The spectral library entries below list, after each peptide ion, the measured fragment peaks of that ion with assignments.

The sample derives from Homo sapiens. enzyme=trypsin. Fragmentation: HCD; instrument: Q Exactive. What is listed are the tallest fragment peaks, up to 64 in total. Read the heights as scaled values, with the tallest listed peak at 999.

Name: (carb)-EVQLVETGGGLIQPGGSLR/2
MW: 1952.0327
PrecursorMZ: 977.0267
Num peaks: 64
136.075 91
138.054 460
159.091 92
168.064 164
173.055 194 b(1)
175.118 124 y(1)
183.149 225
201.123 105
204.086 523
211.144 222
221.128 97
226.118 339
228.134 230 GGL internal
229.154 287
272.123 144 b(2)
274.091 123
292.131 100
333.154 159
339.166 105
341.217 106 VQL internal
352.164 89
355.161 723
366.140 87
390.110 267
400.181 501 b(3)
408.121 226
429.269 361
461.147 428
468.243 92
479.157 507
491.247 93
502.227 178
513.266 551 b(4)
545.308 123
565.313 111
578.228 297
583.307 532
586.329 772 y(6)
626.348 130
654.302 229
684.310 90
689.325 186
692.373 168
714.389 383 y(7)
730.384 187
753.372 105
755.387 85
813.457 232
832.391 88
837.915 255
926.539 163
963.512 999
968.440 91
1046.528 156
1054.603 124 y(11)
1062.572 240
1111.617 263 y(12)
1131.508 90
1161.657 93
1198.649 415
1327.708 343
1328.695 195
1440.781 230 y(15)
1639.804 287
Certainty: 90%

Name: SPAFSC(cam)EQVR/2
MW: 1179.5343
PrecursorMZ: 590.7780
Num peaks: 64
84.045 150 imm E-H2O
84.081 353
86.097 679
92.666 102
101.071 169 imm Q
102.055 97 imm E
110.071 298
120.081 458 imm F
127.086 93
129.102 374
130.086 213
133.043 188 imm C(cam)
136.076 999
141.102 173
147.113 376
157.097 420 a(2)
169.097 247
175.119 370 y(1)
185.092 779 b(2)
185.165 140
187.107 103
197.128 143
204.134 279
213.087 346
226.119 123
235.120 118
235.144 352
238.118 155 b(3)-H2O
240.133 95
247.111 460
256.128 422 b(3)
258.108 173
258.145 112
276.065 142
276.155 97
292.129 117
319.160 138
373.117 362
387.187 144
404.211 97
419.729 108
440.735 127
441.235 138
479.191 154
517.297 93
570.287 97
580.239 317
581.250 230
691.313 157 y(5)
693.317 273
746.852 115
747.333 118
748.404 110
774.389 189
778.351 748 y(6)
801.313 107
879.455 139
925.419 626 y(7)
966.439 116
994.422 95
996.457 559 y(8)
1002.505 120
1081.467 130
1139.551 97
Certainty: 90%

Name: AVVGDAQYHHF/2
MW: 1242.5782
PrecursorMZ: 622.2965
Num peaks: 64
86.097 419
92.663 133
101.071 138 imm Q
110.071 366 imm H
119.081 295
120.081 195 imm F
129.102 197
130.086 141
133.043 347
136.076 279 imm Y
143.118 999 a(2)
147.112 175
157.096 74
157.133 88
171.112 840 b(2)
171.148 75
175.119 169
185.128 106
185.165 91
200.102 122
201.123 89
204.080 99
213.159 74
215.138 86
226.082 90
227.049 69
232.075 161
234.090 96
244.091 77 GDA internal
246.126 97
254.150 122
260.196 95
262.084 146
272.123 131 VGD internal
275.124 150
289.094 78
303.145 341 y(2)
325.187 93
345.159 155
346.176 205
364.186 101
399.197 132
416.227 185
440.204 241 y(3)
458.235 78
487.708 112 y(8)++
530.266 124
563.814 78
603.265 127 y(4)
644.274 111
672.267 125
677.334 235
730.379 80
771.342 82
781.327 79
802.361 171 y(6)
809.328 141
840.401 211
917.382 97 y(7)
927.437 232
974.415 406 y(8)
984.453 718
1073.479 261 y(9)
1074.467 137
Certainty: 99%

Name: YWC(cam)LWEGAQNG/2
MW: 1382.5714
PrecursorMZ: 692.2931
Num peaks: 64
101.071 484 imm Q
110.023 252
120.081 280
127.086 172
129.066 280
130.065 466
132.080 135
133.043 265 imm C(cam)
136.075 976 imm Y
156.029 395
159.091 999 imm W
169.133 161
170.059 145
173.055 595 y(2)-NH3
175.118 449
187.086 237
190.082 407 y(2)
191.081 652
195.076 285
199.180 210
200.102 243
212.102 546
213.086 268
226.082 371
240.096 135
243.108 129
246.126 372
257.124 249 GAQ internal
274.121 330
274.154 377
283.102 247
284.086 350
288.201 119
291.181 127
292.091 168
293.076 225
297.191 139
300.129 365 y(3)-H2O
301.112 300 y(3)-NH3
310.100 151
316.129 210
318.139 148 y(3)
322.154 654 a(2)
325.185 119
347.116 187
350.149 849 b(2)
376.150 123
419.170 347
460.200 348 WC(cam)L internal
474.281 199
510.179 667 b(3)
511.805 162
532.254 125
545.317 390
588.324 125
589.240 163 C(cam)LWE internal
623.259 185 b(4)
731.397 656
757.380 173
809.337 211 b(5)
894.460 465
1022.615 126
1057.523 434
1172.550 263
Certainty: 99%